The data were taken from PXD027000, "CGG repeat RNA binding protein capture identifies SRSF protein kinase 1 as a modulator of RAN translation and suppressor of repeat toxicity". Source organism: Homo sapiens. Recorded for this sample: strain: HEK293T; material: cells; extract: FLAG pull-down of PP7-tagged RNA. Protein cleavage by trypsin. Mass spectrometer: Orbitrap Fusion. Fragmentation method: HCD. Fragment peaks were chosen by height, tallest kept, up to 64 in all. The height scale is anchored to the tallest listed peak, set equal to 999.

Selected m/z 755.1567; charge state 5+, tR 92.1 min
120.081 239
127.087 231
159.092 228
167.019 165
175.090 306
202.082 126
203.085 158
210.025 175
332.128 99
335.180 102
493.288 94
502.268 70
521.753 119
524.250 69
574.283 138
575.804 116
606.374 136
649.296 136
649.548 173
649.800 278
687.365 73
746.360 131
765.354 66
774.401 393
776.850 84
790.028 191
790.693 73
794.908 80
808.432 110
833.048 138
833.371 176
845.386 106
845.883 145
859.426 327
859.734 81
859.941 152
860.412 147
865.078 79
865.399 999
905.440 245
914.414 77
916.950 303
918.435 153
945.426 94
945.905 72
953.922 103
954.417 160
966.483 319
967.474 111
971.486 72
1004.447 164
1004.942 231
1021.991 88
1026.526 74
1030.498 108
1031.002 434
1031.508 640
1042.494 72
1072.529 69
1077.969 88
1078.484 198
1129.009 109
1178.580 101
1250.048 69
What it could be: {"K(+8)EK(+8)EEEELFPESER(+10)PEMLSEQEHMSISGSSAR(+10)": "90%"}
Modifications: a heavy SILAC label on K1, a heavy SILAC label on K3, a heavy SILAC label on R14 and a heavy SILAC label on R32; Share of listed intensity explained: 36%; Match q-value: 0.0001; Protein: Poly(U)-binding-splicing factor PUF60 (PUF60, Q9UHX1); Position in protein: 417-448; Neutral mass: 3770.747 Da; Order not shown by the fragments: K1-E7, E13-E22, S27-R32
Fragment ions: 574.283 [y6], 687.365 [y7], 774.401 [y8], 905.440 [y9], 1042.494 [y10], 521.753 [y10²⁺], 790.028 [y21³⁺], 833.048 [y22³⁺], 865.399 [y23³⁺], 914.414 [y24³⁺], 918.435 [b7], 1031.508 [b8], 1178.580 [b9], 746.360 [b12²⁺], 335.180 [y7-H2O²⁺], 524.250 [int. R(+10)PEM], 120.081 [imm(F)]